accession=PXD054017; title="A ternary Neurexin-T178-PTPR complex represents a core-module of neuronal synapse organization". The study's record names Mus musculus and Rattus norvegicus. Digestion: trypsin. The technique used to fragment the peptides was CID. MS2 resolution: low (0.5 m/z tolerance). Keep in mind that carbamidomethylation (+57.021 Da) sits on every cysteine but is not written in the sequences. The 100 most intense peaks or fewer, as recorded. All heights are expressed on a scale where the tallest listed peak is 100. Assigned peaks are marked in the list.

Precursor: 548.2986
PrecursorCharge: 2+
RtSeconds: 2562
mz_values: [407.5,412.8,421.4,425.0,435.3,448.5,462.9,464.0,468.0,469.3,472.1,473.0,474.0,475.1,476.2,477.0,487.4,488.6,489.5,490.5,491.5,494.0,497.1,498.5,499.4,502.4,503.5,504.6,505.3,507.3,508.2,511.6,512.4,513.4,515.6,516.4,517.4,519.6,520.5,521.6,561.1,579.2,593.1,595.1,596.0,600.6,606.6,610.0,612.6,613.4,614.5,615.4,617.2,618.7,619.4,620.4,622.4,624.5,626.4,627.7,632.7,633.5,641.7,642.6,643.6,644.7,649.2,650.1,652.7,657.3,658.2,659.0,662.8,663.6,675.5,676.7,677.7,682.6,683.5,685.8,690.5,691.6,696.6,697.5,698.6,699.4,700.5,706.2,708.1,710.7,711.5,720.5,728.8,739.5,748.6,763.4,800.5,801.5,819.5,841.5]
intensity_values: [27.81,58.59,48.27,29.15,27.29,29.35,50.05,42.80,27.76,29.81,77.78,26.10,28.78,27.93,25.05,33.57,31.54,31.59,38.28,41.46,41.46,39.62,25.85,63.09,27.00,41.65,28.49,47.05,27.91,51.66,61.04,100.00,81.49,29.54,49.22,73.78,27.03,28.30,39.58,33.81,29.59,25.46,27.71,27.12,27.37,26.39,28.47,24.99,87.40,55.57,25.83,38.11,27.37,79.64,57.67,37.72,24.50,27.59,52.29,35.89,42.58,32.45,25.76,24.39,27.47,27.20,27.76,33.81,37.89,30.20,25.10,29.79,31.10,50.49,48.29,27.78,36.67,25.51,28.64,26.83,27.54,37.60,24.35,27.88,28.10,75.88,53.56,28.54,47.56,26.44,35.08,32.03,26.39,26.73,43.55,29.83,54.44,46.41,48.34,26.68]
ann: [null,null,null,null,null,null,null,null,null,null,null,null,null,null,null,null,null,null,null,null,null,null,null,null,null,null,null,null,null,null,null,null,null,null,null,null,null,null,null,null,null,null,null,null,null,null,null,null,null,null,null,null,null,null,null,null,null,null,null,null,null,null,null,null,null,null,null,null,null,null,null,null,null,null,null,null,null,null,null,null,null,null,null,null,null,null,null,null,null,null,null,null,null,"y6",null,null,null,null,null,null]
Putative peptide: REAFKTTSR - low, 40% or another sequence or form - low, 60%
Measured neutral mass: 1094.583 Da